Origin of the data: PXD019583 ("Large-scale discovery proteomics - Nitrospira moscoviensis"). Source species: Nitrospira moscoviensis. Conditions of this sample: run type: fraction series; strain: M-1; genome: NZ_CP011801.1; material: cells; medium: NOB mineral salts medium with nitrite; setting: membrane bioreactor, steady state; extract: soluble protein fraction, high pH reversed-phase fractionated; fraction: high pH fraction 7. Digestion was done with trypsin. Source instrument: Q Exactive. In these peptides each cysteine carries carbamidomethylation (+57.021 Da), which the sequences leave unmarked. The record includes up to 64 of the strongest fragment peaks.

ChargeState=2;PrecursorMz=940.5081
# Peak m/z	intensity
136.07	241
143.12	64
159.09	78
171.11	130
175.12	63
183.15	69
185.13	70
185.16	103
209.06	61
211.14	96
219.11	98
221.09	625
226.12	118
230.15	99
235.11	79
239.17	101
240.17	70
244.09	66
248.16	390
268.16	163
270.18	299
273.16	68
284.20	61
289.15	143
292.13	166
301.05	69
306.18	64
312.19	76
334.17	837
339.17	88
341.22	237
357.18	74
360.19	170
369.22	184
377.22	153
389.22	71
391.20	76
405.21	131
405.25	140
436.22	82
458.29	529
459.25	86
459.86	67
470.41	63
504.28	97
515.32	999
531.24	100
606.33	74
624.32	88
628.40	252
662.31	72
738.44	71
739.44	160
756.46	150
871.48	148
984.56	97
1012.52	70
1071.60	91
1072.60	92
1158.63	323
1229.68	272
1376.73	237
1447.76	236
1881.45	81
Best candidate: YGLVAFASSLDQIGPITK - 0.99
Mods: none
Molecular formula: C87H138N20O26
Calculated mass: 1879.0091 Da
Mass error: -4.0 ppm
Backbone bonds with an ion: 14 of 17
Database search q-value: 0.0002
Taxon: Nitrospira moscoviensis
Residues whose order the peaks leave open: Y1-G2, P15-I16, T17-K18
Explained peaks: 515.32 (y5) | 334.17 (b3) | 221.09 (b2) | 458.29 (y4) | 248.16 (y2) | 1158.63 (y11) | 270.18 (int. GLV) | 1229.68 (y12) | 628.40 (y6) | 136.07 (imm(Y)) | 1376.73 (y13) | 341.22 (int. GLVA) | 1447.76 (y14) | 268.16 (int. IGP) | 739.44 (y7-NH3) | 756.46 (y7) | 871.48 (y8) | 171.11 (int. GL) | 230.15 (y2-H2O) | 219.11 (int. AF) | 984.56 (y9) | 504.28 (b5) | 211.14 (int. PI) | 1072.60 (y10 isotope) | 1071.60 (y10) | 312.19 (int. PIT) | 606.33 (y12-H2O^2) | 357.18 (int. LDQ) | 738.44 (y7-H2O) | 183.15 (int. PI-CO) | 244.09 (int. DQ) | 143.12 (int. GL-CO) | 306.18 (a3) | 284.20 (int. LVA)